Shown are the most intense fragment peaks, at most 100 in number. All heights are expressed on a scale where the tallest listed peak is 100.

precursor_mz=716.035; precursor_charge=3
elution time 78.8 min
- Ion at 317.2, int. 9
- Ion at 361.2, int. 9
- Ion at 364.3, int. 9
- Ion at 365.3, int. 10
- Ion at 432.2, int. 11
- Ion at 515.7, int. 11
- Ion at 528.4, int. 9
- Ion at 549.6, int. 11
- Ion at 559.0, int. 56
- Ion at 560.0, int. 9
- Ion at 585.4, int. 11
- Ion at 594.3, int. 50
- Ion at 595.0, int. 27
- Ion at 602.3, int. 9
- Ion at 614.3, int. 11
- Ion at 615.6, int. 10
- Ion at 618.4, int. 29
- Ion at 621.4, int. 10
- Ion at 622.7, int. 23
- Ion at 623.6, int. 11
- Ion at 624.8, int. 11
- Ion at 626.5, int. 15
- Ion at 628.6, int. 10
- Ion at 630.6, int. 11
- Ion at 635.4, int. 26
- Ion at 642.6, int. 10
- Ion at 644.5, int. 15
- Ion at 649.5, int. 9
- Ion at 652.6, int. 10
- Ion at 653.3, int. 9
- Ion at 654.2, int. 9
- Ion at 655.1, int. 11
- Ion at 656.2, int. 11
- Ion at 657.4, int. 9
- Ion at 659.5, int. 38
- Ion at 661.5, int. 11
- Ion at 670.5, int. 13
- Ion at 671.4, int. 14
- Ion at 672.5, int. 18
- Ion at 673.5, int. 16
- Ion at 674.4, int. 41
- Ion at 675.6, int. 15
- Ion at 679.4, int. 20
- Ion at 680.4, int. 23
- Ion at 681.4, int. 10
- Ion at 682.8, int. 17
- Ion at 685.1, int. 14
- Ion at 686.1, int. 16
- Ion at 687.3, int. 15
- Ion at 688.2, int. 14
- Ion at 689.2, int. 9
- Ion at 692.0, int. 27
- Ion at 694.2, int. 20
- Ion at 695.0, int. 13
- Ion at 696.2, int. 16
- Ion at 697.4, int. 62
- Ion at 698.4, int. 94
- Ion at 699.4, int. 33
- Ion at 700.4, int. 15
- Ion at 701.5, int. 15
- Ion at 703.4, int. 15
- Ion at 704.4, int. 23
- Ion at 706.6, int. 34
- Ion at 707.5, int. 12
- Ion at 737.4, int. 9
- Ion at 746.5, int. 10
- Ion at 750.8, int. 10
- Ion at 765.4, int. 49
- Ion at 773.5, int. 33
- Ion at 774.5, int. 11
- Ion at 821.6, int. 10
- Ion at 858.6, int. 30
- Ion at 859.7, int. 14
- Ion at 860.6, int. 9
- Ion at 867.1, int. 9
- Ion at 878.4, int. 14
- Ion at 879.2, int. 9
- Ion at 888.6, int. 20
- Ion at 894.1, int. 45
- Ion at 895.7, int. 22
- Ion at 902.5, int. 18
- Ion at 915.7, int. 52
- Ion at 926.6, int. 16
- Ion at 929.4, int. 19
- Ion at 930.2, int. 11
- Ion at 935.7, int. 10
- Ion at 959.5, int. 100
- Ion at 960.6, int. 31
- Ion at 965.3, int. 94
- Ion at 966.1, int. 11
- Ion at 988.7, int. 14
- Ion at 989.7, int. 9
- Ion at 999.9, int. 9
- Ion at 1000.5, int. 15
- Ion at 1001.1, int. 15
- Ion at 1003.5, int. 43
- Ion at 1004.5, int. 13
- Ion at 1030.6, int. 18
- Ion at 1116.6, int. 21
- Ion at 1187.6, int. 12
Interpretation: SPLFSEAGVDLAGEVDELVAK
Probability correct: 0.99
PTMs: none; Explained intensity: 33%; Bonds covered: 11 of 20; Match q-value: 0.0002; Protein match: Glyceraldehyde-3-phosphate dehydrogenase (gap, A0A8T5C9X9); Protein positions: 58-78; Species: Haloferax volcanii; Observed mass: 2145.083 Da; Stretches of unproven order: S1-G8, D16-L18
Peak annotations: y(3) 317.2, y(6) 674.4, y(7) 773.5, y(8) 902.5, y(9) 959.5, y(10) 1030.6, y(13)²⁺ 679.4, b(9) 888.6, b(10) 1003.5, b(11) 1116.6, b(11)²⁺ 559.0, b(12) 1187.6, b(12)²⁺ 594.3, b(18)²⁺ 915.7, b(19)²⁺ 965.3, b(20)²⁺ 1000.5, y(6) iso1 675.6, y(7) iso1 774.5, y(9) iso1 960.6, b(10) iso1 1004.5

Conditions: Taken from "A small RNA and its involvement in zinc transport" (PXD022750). The origin of the sample is Haloferax volcanii. The protein sample was treated with trypsin for digestion. The mass spectrometer used was LTQ Orbitrap Velos, with CID as the fragmentation method. MS2 resolution: low (0.5 m/z tolerance).